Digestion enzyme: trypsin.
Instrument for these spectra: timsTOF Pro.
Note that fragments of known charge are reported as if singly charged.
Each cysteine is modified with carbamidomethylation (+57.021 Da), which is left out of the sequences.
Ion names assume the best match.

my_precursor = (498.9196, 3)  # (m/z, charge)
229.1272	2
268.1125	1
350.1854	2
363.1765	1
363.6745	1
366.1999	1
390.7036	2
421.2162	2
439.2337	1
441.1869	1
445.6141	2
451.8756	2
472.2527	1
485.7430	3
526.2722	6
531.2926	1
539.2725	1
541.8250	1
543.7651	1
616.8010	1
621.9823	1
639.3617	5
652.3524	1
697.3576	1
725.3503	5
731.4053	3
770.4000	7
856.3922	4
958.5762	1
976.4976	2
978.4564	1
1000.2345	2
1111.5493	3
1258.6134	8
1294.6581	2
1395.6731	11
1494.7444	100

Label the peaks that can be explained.
y4 at 526.2722, y5 +L at 639.3617, y6 +M at 770.4000, y9 +HGF at 1111.5493, y10 +F at 1258.6134, y11 +H at 1395.6731, b6 at 725.3503, b6^2 at 363.1765, b7 +M at 856.3922, a6 at 697.3576, precursor at 1494.7444

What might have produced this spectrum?
VHFHGFMLDVHR
Chance of being right: 0.99

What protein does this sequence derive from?
AFG1-like ATPase (Afg1l, Q3V384), residues 161 to 172.

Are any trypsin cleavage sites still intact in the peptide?
No, none.